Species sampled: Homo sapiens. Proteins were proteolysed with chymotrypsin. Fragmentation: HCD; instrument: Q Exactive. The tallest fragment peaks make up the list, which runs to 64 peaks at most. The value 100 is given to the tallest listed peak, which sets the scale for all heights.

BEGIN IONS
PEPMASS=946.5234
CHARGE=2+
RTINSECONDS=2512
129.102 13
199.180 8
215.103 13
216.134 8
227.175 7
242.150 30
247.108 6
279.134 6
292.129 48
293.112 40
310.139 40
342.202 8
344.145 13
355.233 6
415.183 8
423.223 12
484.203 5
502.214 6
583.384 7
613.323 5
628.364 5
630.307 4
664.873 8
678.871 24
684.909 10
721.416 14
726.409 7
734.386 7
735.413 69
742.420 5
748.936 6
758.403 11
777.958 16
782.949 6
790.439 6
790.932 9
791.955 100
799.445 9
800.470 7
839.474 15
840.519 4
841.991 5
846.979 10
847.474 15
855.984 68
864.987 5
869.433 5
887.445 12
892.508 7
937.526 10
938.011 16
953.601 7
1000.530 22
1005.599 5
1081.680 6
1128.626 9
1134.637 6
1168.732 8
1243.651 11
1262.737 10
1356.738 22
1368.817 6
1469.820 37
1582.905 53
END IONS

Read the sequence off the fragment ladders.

The precursor sits at m/z 946.5234 with charge 2+, so the neutral mass is 1891.032 Da.

y ladder, read from the C-terminal end, beginning with water plus a proton (19.018):
y2 310.139: +291.121 = maybe Q + Y; order not shown
y3 423.223: +113.084 = L/I
y(n) 892.508: +469.285 = a gap of unknown composition
y(n) 1005.599: +113.091 = L/I
y(n) 1134.637: +129.038 = E
y(n) 1262.737: +128.100 = K
How far from the last y ion to MH+? 629.30 = a gap of unknown composition

The b ions, taken from the N-terminus, build up from a proton (1.007):
b2 215.103: +214.096 = maybe D + V; order not shown
b3 344.145: +129.042 = E
b4 415.183: +71.038 = A
b5 502.214: +87.031 = S
b6 630.307: +128.093 = K
b7 758.403: +128.096 = K
b8 887.445: +129.042 = E
b9 1000.530: +113.085 = L/I
b10 1128.626: +128.096 = K
b11 1243.651: +115.025 = D
b12 1356.738: +113.087 = L/I
b13 1469.820: +113.082 = L/I
b14 1582.905: +113.085 = L/I
From the last b ion to the whole peptide (MH+ - H2O): 291.12 = maybe Q + Y; order not shown

From these steps alone: <gap 214.096>EASKKELKDLLL<gap 291.121>. Mass does not tell L from I, so L stands for either.

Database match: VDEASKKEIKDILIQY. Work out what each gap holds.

214.096: VD, 214.095 by calculation
291.121: QY, 291.122 by calculation
Whole peptide: calculated 1891.030 Da, measured 1891.032.

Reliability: near certain
Ion assignments: 199.18 = IL-CO internal | 215.10 = b2 | 216.13 = SK internal | 227.18 = IL internal | 242.15 = IQ internal | 292.13 = y2-H2O | 293.11 = y2-NH3 | 310.14 = y2 | 342.20 = DIL internal | 344.15 = b3 | 355.23 = LIQ internal | 415.18 = b4 | 423.22 = y3 | 484.20 = b5-H2O | 502.21 = b5 | 613.32 = b11-H2O(2+) | 630.31 = b6 | 678.87 = b12(2+) | 726.41 = b13-H2O(2+) | 735.41 = b13(2+) | 758.40 = b7 | 782.95 = b14-H2O(2+) | 791.96 = b14(2+) | 839.47 = y14(2+) | 846.98 = b15-H2O(2+) | 847.47 = b15-NH3(2+) | 855.98 = b15(2+) | 869.43 = b8-H2O | 887.45 = b8 | 892.51 = y7 | 938.01 = prec-NH3(2+) | 1000.53 = b9 | 1005.60 = y8 | 1128.63 = b10 | 1134.64 = y9 | 1243.65 = b11 | 1262.74 = y10 | 1356.74 = b12 | 1469.82 = b13 | 1582.91 = b14